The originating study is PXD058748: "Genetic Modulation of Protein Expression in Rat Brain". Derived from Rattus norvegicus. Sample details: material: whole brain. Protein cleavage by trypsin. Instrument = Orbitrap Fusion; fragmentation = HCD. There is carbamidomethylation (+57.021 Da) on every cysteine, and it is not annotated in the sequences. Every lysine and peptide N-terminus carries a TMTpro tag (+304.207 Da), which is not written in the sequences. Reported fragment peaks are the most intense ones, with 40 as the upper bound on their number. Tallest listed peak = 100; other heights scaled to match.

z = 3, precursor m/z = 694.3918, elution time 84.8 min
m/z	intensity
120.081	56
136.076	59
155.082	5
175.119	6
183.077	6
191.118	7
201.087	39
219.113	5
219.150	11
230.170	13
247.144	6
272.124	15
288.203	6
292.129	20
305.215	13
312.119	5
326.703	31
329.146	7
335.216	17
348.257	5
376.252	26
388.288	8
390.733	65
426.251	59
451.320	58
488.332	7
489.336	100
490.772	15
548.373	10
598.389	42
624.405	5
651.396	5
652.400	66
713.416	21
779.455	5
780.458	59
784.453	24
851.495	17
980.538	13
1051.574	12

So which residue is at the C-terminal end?
K, that is, lysine.

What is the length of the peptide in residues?
The peptide is 13 residues long.

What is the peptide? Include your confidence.
ALYQAEAFVADFK (confidence 0.99)

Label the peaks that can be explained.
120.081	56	immonium F
136.076	59	immonium Y
155.082	5	unknown
175.119	6	unknown
183.077	6	internal AE-H2O
191.118	7	internal AF-CO
201.087	39	internal AE
219.113	5	internal AF
219.150	11	internal FV-CO
230.170	13	unknown
247.144	6	internal FV
272.124	15	internal AEA
288.203	6	unknown
292.129	20	internal YQ
305.215	13	intact tag
312.119	5	unknown
326.703	31	unknown
329.146	7	internal QAE
335.216	17	unknown
348.257	5	a1
376.252	26	b1
388.288	8	unknown
390.733	65	unknown
426.251	59	unknown
451.320	58	y1
488.332	7	unknown
489.336	100	b2
490.772	15	unknown
548.373	10	unknown
598.389	42	y2
624.405	5	a3
651.396	5	unknown
652.400	66	b3
713.416	21	y3
779.455	5	unknown
780.458	59	b4
784.453	24	y4
851.495	17	b5
980.538	13	b6
1051.574	12	b7

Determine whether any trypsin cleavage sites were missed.
None were missed.

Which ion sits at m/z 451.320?
The ion y1 accounts for m/z 451.320: the last residue (K), charge 1+.